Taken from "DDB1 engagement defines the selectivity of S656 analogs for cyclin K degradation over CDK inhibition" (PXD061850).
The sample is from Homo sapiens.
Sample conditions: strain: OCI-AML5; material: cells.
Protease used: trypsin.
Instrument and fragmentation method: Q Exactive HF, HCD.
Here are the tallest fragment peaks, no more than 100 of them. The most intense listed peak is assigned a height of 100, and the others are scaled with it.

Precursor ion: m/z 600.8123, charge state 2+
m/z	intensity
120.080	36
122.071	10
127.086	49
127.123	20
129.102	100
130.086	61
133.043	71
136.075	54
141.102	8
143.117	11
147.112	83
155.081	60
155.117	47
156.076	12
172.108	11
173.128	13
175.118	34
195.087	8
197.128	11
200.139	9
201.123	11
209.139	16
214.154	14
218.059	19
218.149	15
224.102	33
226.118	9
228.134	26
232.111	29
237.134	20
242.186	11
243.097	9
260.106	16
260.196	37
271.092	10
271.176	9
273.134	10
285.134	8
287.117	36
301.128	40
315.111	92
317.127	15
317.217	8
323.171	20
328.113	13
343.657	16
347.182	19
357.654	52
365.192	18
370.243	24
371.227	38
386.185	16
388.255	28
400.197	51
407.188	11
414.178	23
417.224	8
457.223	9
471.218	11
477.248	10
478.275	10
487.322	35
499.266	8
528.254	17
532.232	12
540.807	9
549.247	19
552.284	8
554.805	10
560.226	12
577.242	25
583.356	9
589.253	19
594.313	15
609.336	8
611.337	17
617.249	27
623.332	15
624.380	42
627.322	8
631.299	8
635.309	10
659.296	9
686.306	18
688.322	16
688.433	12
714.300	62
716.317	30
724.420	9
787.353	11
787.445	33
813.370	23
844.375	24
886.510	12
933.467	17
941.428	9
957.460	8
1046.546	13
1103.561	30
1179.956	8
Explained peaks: y1 +K (147.112), y2 +L (260.196), y3 +Q (388.255), y4 +V (487.322), y5 +H (624.380), y6 +Y (787.445), y7 +V (886.510), y8 +C(cam) (1046.546), y9 +G (1103.561), y9(2+) (552.284), b2 +PG (155.081), b3 +C(cam) (315.111), b4 +V (414.178), b5 +Y (577.242), b6 +H (714.300), b6(2+) (357.654), b7 +V (813.370), b7(2+) (407.188), b8 +Q (941.428), b8(2+) (471.218), y1-18 (129.102), y1-17 (130.086), y2-18 (242.186), y3-18 (370.243), y3-17 (371.227), a2 (127.086), a3 (287.117), a4 (386.185), a5 (549.247), a6 (686.306), VQ-28 internal (200.139), HV-28 internal (209.139), GC(cam) internal (218.059), VQ internal (228.134), C(cam)V-28 internal (232.111), HV internal (237.134), C(cam)V internal (260.106), YH-28 internal (273.134), YH internal (301.128), GC(cam)V internal (317.127), HVQ internal (365.192), VYH internal (400.197), HVQL internal (478.275), VYHV internal (499.266), YHVQ internal (528.254), C(cam)VYH internal (560.226), immonium C(cam) (133.043), immonium Y (136.075)
Best hit: PGC(cam)VYHVQLK
Confidence: 0.99
Not ruled out: none in contention
Mods: carbamidomethylation on C3
Elemental formula: C54H85N15O14S
Bond coverage: 9 of 9
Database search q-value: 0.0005
Neutral mass: 1199.610 Da
Order not fixed by the main ion series: none